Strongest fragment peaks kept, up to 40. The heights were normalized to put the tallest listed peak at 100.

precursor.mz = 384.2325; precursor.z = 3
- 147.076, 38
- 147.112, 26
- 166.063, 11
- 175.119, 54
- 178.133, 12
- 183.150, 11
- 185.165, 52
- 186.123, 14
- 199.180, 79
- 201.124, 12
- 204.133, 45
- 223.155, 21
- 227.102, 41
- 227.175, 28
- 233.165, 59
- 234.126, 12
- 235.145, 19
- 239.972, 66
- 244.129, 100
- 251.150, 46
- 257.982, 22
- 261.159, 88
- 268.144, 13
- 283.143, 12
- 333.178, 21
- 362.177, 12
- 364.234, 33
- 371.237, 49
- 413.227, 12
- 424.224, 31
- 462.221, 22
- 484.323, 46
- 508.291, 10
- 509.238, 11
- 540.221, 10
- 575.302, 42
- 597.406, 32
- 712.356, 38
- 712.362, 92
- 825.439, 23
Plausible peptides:
1. VLLLHLEEGK	99%
PTMs: none | Formula: C53H91N13O15 | Calculated mass: 1149.6758 Da | Explained intensity: 29% | Protein: Unconventional myosin-Va (MYO5A, Q9Y4I1) | Residues: 37-46 | Protein's organism: Homo sapiens | Order taken from the database: V1-L3
Peak assignments:
147.112 y1
185.165 a2
186.123 y2-H2O
204.133 y2
333.178 y3
364.234 internal LLH
413.227 y7²⁺
462.221 y4
509.238 internal HLEE
575.302 y5
712.362 y6
825.439 y7

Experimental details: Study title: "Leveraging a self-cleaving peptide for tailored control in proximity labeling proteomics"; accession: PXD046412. Organism: Homo sapiens. The sample: material: cells; extract: streptavidin pull-down of biotinylated proteins. Enzyme used for proteolysis: trypsin. What were the spectra measured on? Q Exactive HF. Fragment peaks have been charge-reduced to 1+ wherever their charge could be determined.